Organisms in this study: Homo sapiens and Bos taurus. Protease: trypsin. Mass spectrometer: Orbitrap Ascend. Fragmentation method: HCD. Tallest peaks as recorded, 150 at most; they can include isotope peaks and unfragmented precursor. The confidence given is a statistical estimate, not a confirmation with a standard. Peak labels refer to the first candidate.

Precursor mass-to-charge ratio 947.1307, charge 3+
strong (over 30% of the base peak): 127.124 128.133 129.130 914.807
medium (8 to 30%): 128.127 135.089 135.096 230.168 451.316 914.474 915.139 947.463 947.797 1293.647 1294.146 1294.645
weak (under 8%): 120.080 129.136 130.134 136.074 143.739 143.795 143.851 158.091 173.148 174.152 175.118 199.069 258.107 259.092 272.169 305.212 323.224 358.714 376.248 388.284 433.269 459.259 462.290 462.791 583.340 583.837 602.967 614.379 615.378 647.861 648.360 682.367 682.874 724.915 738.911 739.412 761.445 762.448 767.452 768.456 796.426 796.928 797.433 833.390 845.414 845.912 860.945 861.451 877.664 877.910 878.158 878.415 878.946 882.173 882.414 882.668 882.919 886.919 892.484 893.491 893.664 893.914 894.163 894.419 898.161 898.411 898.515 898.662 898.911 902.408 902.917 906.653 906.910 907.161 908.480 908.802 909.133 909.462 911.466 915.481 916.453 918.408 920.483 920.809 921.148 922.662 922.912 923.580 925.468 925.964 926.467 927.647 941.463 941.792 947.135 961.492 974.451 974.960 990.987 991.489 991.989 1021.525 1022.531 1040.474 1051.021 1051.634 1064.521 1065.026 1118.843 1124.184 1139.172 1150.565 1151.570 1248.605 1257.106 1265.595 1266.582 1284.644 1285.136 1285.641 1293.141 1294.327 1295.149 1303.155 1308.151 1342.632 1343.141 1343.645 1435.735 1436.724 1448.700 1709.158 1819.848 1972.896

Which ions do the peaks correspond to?
* 120.080 = imm(F)
* 127.124 = tag reporter
* 128.127 = tag reporter
* 128.133 = tag reporter
* 129.130 = tag reporter
* 129.136 = tag reporter
* 130.134 = tag reporter
* 136.074 = imm(Y)
* 305.212 = cleaved tag
* 376.248 = b1
* 451.316 = y1
* 462.290 = b3++
* 462.791 = b3++ M+1
* 583.340 = b5++
* 583.837 = b5++ M+1
* 614.379 = y2
* 615.378 = y2 M+1
* 647.861 = b6++
* 648.360 = b6++ M+1
* 682.367 = b7-H3PO4++
* 682.874 = b7-H3PO4++ M+1
* 738.911 = b8-H3PO4++
* 739.412 = b8-H3PO4++ M+1
* 761.445 = y3
* 762.448 = y3 M+1
* 796.426 = b9-H3PO4++
* 796.928 = b9-H3PO4++ M+1
* 797.433 = b9-H3PO4++ M+2
* 845.414 = b9++
* 845.912 = b9++ M+1
* 860.945 = b10-H3PO4++
* 861.451 = b10-H3PO4++ M+1
* 892.484 = y4
* 893.491 = y4 M+1
* 914.474 = precursor-H3PO4+++
* 914.807 = precursor-H3PO4+++ M+1
* 915.139 = precursor-H3PO4+++ M+2
* 915.481 = precursor-H3PO4+++ M+3
* 923.580 = b3
* 925.468 = b11-H3PO4++
* 925.964 = b11-H3PO4++ M+1
* 926.467 = b11-H3PO4++ M+2
* 941.463 = precursor-NH3+++
* 941.792 = precursor-NH3+++ M+1
* 947.135 = precursor+++
* 947.463 = precursor+++ M+1
* 947.797 = precursor+++ M+2
* 974.451 = b11++
* 974.960 = b11++ M+1
* 990.987 = b12-H3PO4++
* 991.489 = b12-H3PO4++ M+1
* 991.989 = b12-H3PO4++ M+2
* 1021.525 = y5
* 1022.531 = y5 M+1
* 1051.634 = b4
* 1064.521 = b13-H3PO4++
* 1065.026 = b13-H3PO4++ M+1
* 1150.565 = y6
* 1151.570 = y6 M+1
* 1265.595 = y7

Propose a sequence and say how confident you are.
{"[TMTpro]-AK[TMTpro]DQNES[Phospho]LDEEMFYK[TMTpro]": "99%"}

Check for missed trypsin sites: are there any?
It contains 1, located after K2.

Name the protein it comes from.
Fermitin family homolog 2 (FERMT2, Q96AC1, Homo sapiens), residues 660 to 674; the same sequence is also encoded elsewhere (other genes: 1).